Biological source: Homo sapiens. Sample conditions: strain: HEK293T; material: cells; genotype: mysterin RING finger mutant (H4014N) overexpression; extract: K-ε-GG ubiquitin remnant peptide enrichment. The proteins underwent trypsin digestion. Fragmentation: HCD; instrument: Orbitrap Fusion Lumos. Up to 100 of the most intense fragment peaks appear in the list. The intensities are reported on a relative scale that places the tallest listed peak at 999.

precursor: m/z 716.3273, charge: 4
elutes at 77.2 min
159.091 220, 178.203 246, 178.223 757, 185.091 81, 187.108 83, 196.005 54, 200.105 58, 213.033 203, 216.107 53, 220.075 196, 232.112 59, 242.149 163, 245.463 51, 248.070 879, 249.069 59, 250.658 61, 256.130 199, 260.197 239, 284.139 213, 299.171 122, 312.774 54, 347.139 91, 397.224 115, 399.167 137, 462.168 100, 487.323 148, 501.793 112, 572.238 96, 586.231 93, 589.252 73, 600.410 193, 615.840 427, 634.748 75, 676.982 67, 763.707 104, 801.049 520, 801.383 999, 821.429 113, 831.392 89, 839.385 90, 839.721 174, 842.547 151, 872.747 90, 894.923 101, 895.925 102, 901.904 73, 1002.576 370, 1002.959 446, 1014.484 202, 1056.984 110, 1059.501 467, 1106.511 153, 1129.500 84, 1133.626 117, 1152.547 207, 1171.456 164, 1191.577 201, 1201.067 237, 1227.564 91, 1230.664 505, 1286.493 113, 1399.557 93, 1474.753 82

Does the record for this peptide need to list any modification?
Yes. The peptide carries the following: carbamidomethylation on C2, carbamidomethylation on C11, carbamidomethylation on C13, carbamidomethylation on C16 and a diglycine remnant of ubiquitin on K17.

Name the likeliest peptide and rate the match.
SC(+57.02)VDPWLSEHC(+57.02)TC(+57.02)PMC(+57.02)K(+114.04)LNILK (high, 99%)

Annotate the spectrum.
  260.197 y2
  487.323 y4
  600.410 y5
  842.547 y6
  1002.576 y7
  501.793 y7++
  1133.626 y8
  1230.664 y9
  615.840 y9++
  894.923 y13++
  1002.959 y15++
  1059.501 y16++
  1152.547 y17++
  1201.067 y18++
  801.049 y18+++
  839.385 y19+++
  248.070 b2
  347.139 b3
  462.168 b4
  220.075 a2
  284.139 internal-PW
  397.224 internal-PWL
  399.167 internal-DPW
  159.091 immonium W
  801.383 y18+++ isotope
  839.721 y19+++ isotope

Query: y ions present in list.
y2, y4, y5, y6, y7, y8, y9, y13, y15, y16, y17, y18 and y19.